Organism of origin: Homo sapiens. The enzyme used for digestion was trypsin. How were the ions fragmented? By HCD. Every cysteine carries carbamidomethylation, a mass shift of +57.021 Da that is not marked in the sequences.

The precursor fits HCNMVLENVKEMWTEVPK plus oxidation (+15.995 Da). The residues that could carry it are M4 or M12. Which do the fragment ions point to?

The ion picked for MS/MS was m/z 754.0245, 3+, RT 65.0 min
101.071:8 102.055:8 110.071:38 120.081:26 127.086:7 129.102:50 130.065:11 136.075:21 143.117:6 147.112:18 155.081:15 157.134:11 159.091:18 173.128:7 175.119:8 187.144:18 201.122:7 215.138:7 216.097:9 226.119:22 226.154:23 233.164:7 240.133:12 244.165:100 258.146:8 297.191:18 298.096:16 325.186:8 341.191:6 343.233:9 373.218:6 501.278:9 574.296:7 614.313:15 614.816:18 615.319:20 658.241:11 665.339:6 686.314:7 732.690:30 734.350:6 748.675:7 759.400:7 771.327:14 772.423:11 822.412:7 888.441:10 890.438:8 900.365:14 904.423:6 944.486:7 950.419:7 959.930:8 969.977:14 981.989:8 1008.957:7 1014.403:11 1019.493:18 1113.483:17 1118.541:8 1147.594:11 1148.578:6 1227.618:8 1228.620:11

Modified at M4: HCNM[Oxidation]VLENVKEMWTEVPK. For b_6 at 771.327, y_8 at 1019.493 and b_9 at 1113.483, M4 gives a match and placement on M12 gives none.

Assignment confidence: 99%
Fragment assignments:
147.112,y_1
244.165,y_2
343.233,y_3
759.400,y_6
890.438,y_7
1019.493,y_8
1147.594,y_9
574.296,y_9(2+)
981.989,y_16(2+)
298.096,b_2
658.241,b_5
771.327,b_6
900.365,b_7
1014.403,b_8
1113.483,b_9
1008.957,b_16(2+)
129.102,y_1-18
226.154,y_2-18
1228.620,y_10-18
614.816,y_10-18(2+)
615.319,y_10-17(2+)
950.419,b_15-18(2+)
732.690,precursor-64(3+)
240.133,int. KE-18
258.146,int. KE
102.055,imm. E
110.071,imm. H
159.091,imm. W